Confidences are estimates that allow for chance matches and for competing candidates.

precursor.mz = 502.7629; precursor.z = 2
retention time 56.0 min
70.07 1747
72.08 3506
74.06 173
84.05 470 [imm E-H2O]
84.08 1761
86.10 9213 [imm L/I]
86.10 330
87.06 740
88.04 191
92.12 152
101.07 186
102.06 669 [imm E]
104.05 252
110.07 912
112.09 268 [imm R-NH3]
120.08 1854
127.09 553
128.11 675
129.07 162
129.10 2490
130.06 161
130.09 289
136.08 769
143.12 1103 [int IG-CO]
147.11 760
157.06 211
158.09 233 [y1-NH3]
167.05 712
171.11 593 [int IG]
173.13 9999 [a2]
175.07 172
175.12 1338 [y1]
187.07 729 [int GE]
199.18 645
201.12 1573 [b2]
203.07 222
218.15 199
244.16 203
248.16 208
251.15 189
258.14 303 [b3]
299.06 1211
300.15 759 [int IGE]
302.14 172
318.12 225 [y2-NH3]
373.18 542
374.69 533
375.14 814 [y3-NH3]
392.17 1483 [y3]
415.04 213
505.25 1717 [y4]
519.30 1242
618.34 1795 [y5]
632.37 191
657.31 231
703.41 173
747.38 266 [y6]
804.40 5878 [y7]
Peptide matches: {"SIGELLGC(+57.02)R": 0.99}
Modifications: carbamidomethylation on C8
Error: -0.8 ppm
Observed mass: 1003.511 Da
Order not shown by the fragments: S1-I2, G7-C8

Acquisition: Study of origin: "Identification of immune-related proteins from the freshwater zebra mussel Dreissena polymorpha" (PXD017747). The sample comes from Dreissena polymorpha. Proteolysis was carried out with trypsin. Acquisition was done on Q Exactive HF.